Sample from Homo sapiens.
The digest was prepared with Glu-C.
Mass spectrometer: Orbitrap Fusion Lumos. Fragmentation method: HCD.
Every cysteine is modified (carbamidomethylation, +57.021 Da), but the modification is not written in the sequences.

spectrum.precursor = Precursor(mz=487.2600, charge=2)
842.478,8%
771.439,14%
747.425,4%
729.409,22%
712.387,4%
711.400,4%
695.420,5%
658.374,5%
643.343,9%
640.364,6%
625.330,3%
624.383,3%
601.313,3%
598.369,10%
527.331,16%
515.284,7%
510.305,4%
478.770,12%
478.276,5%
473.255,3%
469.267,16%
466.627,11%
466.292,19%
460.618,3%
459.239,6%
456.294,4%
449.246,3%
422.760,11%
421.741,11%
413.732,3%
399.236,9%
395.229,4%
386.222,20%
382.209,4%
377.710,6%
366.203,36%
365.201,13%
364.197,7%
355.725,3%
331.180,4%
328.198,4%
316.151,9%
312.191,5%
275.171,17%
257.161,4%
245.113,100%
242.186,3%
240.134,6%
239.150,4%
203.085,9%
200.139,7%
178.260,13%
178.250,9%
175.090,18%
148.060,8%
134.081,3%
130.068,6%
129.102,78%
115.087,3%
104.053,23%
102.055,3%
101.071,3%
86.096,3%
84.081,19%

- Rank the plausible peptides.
  MAKQKAAPE, probability 99%

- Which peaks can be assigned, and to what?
  245.113  y(2)
104.053  M immonium
729.409  b(7)
386.222  y(7)++
84.081  K-NH3 immonium
175.090  a(2)
771.439  y(7)
421.741  y(8)++
399.236  int. QKAA
316.151  y(3)
203.085  b(2)
643.343  y(6)
842.478  y(8)
148.060  y(1)
200.139  int. AK
515.284  y(5)
240.134  int. AAP
459.239  b(4)
640.364  b(6)-H2O
377.710  y(7)-NH3++
658.374  b(6)
711.400  b(7)-H2O
328.198  int. AKQ
257.161  int. KQ
456.294  int. AKQK
331.180  b(3)
712.387  b(7)-NH3
625.330  y(6)-H2O
102.055  E immonium
413.732  b(8)++
101.071  Q immonium

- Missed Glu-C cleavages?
  No site was missed.

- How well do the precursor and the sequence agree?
  Theory gives m/z 487.2604; the error is then -0.8 ppm.

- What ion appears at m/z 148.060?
  The ion y(1) gives the peak at m/z 148.060; it corresponds to the last residue (E), charge 1+.

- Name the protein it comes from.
  Nucleolin (NCL, P19338), residues 284 to 292.